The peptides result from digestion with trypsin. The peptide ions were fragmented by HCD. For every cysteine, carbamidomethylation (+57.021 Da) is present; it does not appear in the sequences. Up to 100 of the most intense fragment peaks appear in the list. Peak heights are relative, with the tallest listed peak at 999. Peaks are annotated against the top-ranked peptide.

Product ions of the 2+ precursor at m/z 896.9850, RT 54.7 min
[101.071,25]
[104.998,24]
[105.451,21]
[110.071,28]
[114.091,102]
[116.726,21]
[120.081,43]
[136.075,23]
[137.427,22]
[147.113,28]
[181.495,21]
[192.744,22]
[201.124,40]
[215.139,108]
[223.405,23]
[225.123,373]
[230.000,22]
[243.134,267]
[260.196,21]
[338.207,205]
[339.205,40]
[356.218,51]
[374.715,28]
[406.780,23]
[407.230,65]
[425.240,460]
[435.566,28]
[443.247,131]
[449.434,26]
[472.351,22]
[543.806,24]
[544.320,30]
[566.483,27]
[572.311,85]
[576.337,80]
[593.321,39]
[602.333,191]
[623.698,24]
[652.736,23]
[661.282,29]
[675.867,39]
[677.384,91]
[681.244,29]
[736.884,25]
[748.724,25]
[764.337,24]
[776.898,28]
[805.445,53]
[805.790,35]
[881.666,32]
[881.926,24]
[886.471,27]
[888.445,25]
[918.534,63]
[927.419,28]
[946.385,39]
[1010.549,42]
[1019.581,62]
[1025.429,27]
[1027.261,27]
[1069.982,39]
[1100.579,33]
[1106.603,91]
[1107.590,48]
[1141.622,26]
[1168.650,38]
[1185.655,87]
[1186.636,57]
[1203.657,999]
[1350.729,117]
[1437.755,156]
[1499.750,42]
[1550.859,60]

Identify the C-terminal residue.
Lysine (K)

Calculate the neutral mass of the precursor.
1791.955 Da = 2 × (m/z − 1.00728).

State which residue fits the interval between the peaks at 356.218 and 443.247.
Difference 87.029, in line with serine (S) (residue mass 87.032).

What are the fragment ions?
101.07 -> imm Q | 114.09 -> a1 | 120.08 -> imm F | 147.11 -> y1 | 201.12 -> internal LS | 215.14 -> a2 | 225.12 -> b2-H2O | 243.13 -> b2 | 260.20 -> y2 | 338.21 -> b3-H2O | 356.22 -> b3 | 425.24 -> b4-H2O | 443.25 -> b4 | 572.31 -> b5-H2O | 576.34 -> y6 | 593.32 -> y12-H2O++ | 602.33 -> y12++ | 675.87 -> y13++ | 677.38 -> y7 | 805.45 -> y8 | 918.53 -> y9 | 1019.58 -> y10 | 1106.60 -> y11 | 1185.66 -> y12-H2O | 1186.64 -> y12-NH3 | 1203.66 -> y12 | 1350.73 -> y13 | 1437.76 -> y14 | 1550.86 -> y15

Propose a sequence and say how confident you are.
(ac)-VTLSFPSTLQTGTGTLK
Posterior probability: 0.99

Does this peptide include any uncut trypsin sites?
None.

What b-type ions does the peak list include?
b2, b3 and b4.

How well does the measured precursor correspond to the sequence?
The theoretical m/z is 896.9882, which gives an error of -3.6 ppm.

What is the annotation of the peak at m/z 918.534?
m/z 918.534 is labelled y9, which refers to the last 9 residues (LQTGTGTLK), charge 1+.